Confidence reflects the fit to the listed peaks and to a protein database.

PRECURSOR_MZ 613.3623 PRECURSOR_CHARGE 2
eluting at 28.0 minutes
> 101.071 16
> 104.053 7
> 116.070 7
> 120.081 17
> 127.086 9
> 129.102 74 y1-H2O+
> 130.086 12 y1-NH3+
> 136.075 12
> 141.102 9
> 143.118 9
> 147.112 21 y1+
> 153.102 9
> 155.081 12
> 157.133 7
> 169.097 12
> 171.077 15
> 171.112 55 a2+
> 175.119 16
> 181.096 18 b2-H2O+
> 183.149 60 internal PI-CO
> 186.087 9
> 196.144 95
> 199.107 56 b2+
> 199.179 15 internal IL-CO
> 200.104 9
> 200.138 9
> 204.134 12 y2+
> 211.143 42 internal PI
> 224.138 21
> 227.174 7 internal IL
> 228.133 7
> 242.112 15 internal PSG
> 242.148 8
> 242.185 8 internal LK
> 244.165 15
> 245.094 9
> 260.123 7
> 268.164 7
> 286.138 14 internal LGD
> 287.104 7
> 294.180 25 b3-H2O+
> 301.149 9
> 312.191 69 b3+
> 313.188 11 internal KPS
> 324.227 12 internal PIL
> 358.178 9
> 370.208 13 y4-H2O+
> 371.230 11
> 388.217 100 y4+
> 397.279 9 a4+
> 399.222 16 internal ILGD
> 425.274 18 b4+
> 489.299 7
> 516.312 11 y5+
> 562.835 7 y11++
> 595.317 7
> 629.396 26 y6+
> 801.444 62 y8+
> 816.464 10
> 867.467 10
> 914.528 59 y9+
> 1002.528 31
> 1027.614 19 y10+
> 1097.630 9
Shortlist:
1. TPILGDLKPSGK | near certain, 99%
Chemical formula: C55H96N14O17
Error: +1.8 ppm
Protein match: dihydroxy-acid dehydratase (PCOR1329_LOCUS78487, A0ABN9XSH3)
Position in protein: 318-329
Precursor neutral mass: 1224.710 Da

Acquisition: Biological source: Prorocentrum donghaiense. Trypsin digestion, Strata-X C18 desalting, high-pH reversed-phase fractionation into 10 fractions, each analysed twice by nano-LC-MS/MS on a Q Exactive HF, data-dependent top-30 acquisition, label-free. Sample details: material: cells (field phytoplankton); setting: coastal sea, dinoflagellate bloom area; extract: tryptic peptides, high-pH reversed-phase fraction. Digested with trypsin. The fragmentation method was HCD, and the measurements were made on Q Exactive HF.